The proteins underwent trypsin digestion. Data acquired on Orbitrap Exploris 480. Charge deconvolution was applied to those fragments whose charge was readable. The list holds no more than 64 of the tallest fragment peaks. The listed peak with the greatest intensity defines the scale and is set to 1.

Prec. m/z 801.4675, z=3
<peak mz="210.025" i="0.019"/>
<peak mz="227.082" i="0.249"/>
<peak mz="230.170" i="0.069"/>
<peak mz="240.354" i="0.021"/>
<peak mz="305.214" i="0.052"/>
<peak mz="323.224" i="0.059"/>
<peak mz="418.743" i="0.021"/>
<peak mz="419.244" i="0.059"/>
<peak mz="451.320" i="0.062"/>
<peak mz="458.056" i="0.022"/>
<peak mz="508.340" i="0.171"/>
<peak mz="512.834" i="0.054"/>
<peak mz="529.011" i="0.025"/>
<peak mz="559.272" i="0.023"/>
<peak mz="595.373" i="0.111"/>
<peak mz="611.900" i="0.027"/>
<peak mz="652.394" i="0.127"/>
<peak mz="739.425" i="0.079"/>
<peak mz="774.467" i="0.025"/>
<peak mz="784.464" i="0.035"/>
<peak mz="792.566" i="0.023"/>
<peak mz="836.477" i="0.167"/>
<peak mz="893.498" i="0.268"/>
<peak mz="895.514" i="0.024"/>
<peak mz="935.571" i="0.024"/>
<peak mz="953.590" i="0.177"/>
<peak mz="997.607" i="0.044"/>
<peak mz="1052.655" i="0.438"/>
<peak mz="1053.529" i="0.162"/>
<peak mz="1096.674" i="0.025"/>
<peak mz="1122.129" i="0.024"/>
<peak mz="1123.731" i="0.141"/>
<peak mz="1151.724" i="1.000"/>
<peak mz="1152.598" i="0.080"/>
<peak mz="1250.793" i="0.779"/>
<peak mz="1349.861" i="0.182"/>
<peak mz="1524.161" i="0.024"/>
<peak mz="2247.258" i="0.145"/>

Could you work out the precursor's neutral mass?
Taking the proton mass 1.00728 off the m/z and then multiplying by 3 gives 2401.381 Da.

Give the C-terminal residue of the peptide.
K = lysine.

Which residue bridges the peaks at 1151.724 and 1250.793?
Measured gap 99.069 versus residue mass 99.068: a match to valine (V).

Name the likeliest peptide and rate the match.
1. (tmtpro)-K(tmtpro)SEVVVVC(cam)GPSGSGK(tmtpro) (prob. 99%)

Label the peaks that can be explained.
b5 at 1151.724 | b6 at 1250.793 | b4 at 1052.655 | y7 at 893.498 | b7 at 1349.861 | b3 at 953.590 | y2 at 508.340 | y6 at 836.477 | y8 at 1053.529 | a5 at 1123.731 | y4 at 652.394 | y3 at 595.373 | y9 at 1152.598 | y5 at 739.425 | y1 at 451.320 | intact tag at 305.214 | b12-H2O^2+ at 895.514 | b3-H2O at 935.571 | y6^2+ at 418.743

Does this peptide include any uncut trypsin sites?
1, on the C-terminal side of K1.

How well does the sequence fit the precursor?
Error in ppm: -0.6 (calculated m/z 801.4680).

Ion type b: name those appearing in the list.
b3, b4, b5, b6 and b7.

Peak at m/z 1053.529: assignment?
Ion y8 is the peak at m/z 1053.529: the last 8 residues (CGPSGSGK), charge 1+.